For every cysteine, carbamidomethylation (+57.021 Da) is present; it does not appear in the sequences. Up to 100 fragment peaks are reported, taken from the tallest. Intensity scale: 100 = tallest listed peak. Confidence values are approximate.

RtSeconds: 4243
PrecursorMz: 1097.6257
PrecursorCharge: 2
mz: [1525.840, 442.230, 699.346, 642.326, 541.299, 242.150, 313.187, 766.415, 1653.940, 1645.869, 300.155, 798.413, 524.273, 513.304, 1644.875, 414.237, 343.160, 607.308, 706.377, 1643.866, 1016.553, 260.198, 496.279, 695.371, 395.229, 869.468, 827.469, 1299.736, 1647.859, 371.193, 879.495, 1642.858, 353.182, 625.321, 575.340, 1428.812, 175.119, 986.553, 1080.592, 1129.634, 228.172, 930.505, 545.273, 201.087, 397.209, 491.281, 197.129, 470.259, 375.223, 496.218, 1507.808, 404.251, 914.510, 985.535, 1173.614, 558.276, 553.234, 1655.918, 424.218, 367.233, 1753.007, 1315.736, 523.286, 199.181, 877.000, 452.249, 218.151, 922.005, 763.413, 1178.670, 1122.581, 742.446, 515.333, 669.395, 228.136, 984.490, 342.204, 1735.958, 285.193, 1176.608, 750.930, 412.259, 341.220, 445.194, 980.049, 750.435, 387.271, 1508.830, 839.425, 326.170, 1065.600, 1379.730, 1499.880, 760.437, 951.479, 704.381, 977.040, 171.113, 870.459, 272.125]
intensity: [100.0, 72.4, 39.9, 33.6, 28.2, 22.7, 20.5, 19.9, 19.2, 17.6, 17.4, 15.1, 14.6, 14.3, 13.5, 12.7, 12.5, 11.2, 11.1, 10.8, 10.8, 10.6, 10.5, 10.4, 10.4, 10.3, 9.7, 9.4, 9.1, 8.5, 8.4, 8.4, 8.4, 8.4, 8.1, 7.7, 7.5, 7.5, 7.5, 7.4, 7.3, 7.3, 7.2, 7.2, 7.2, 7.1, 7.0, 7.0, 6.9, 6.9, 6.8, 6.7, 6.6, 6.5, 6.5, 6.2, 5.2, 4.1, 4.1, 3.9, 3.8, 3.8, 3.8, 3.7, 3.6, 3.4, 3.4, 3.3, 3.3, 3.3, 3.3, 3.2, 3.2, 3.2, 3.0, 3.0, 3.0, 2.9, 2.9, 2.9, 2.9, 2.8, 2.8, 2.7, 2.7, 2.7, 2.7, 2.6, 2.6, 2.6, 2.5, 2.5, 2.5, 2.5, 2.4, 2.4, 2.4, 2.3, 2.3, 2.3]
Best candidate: AAVAEVKPEGIIHLAGFSSVAK
Confidence in the match: 90%
Other possibilities: none in contention
Mods: none; Chemical formula: C100H164N26O29; Monoisotopic mass: 2193.2158 Da; Share of listed intensity explained: 56%; Residues the ladder does not order: A1-V3, P8-E9, G10-I11, G16-F17, S19-V20, A21-K22
Peaks accounted for:
218.151	y2
404.251	y4
491.281	y5
695.371	y7
766.415	y8
879.495	y9
1016.553	y10
1129.634	y11
1299.736	y13
1525.840	y15
763.413	y15²⁺
1653.940	y16
827.469	y16²⁺
1753.007	y17
877.000	y17²⁺
977.040	y19²⁺
242.150	b3
313.187	b4
442.230	b5
541.299	b6
669.395	b7
1065.600	b11
1178.670	b12
1315.736	b13
1428.812	b14
1499.880	b15
750.435	b15²⁺
706.377	y14-NH3²⁺
1507.808	y15-H2O
1508.830	y15-NH3
1735.958	y17-NH3
424.218	b5-H2O
523.286	b6-H2O
930.505	b19-H2O²⁺
980.049	b20-H2O²⁺
285.193	a4
414.237	a5
513.304	a6
171.113	AV internal
201.087	AE internal
228.172	VK internal
300.155	VAE internal
371.193	AVAE internal
397.209	PEGI internal
750.930	b15²⁺ isotope

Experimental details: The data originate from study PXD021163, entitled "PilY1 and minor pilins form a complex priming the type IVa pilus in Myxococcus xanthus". The biological source of the sample is Myxococcus xanthus DK 1622. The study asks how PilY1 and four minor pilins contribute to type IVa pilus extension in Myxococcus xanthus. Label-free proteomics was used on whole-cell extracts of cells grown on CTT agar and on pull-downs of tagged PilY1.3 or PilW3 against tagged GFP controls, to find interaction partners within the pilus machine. Conditions of this sample: strain: DK1622 derivative. Digestion protease: trypsin. Data were collected on Q Exactive.